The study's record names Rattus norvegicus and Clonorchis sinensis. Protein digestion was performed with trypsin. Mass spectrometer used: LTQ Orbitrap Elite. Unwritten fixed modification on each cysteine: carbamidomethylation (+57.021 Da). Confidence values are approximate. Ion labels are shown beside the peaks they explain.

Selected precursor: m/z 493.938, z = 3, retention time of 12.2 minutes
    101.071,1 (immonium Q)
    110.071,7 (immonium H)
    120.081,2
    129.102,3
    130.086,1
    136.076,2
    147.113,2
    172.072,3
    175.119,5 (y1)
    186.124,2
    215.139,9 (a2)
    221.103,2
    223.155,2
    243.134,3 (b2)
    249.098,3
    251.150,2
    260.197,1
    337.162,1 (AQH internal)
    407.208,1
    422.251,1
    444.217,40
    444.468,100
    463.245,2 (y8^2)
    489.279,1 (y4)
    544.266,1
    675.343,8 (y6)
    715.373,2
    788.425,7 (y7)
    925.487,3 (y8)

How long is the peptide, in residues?
Length: 13 residues.

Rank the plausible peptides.
LEIAQHLGENTVR (very high, 99%)

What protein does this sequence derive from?
ATP synthase subunit beta (CSKR_107118, A0A8T1MTZ3, Clonorchis sinensis), residues 91 to 103 (not unique: other genes encoding it, 1).

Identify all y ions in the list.
y1, y4, y6, y7 and y8.

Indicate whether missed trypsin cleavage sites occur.
Missed sites: 0.

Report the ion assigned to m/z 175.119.
Peak m/z 175.119 -> y1: the last residue (R), charge 1+.